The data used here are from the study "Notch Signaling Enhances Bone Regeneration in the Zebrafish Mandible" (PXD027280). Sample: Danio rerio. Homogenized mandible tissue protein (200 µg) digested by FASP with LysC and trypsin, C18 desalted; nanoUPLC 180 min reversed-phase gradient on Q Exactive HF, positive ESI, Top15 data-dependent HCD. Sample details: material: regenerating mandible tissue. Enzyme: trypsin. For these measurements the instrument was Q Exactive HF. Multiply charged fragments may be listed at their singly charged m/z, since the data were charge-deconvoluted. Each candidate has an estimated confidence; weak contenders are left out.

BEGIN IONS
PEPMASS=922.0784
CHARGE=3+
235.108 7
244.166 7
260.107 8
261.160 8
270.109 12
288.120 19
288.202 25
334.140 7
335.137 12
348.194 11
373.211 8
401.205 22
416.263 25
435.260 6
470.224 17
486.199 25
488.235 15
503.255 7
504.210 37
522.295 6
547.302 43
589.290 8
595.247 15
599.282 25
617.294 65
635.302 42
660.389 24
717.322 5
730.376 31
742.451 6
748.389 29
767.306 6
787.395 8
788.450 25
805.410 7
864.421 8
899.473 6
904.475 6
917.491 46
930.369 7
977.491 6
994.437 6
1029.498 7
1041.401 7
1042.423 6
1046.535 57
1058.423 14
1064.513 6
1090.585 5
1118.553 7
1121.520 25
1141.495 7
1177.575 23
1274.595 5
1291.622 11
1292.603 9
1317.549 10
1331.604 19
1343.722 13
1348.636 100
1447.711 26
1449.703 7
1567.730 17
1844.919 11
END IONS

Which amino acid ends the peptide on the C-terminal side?
It is arginine (R).

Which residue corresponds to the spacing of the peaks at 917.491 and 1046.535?
The step is 129.044; glutamate (E) has residue mass 129.043 and matches it.

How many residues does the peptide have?
Peptide length = 23 residues.

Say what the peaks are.
ion	m/z
y2 +LR	288.20
y3 +Q	416.26
y4 +M	547.30
y5 +L	660.39
y6 +Q	788.45
y7 +E	917.49
y8 +E	1046.54
y9 +M	1177.58
y9^2	589.29
y10 +N	1291.62
y11 +G	1348.64
y12 +V	1447.71
b3 +YGN	335.14
b7	767.31
b8 +Y	930.37
b9 +Q	1058.42
y7-18	899.47
y8-17	1029.50
y10-17	1274.60
y11-17	1331.60
b9-64	994.44
b9-17	1041.40
internal QM	260.11

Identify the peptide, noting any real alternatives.
YGNM(ox)LN(deam)GYQMQVGNMEEQLMQLR
Posterior probability: 95%
Other possibilities: none close

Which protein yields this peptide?
Keratin 91 (krt91, Q6DHB6), residues 354 to 376.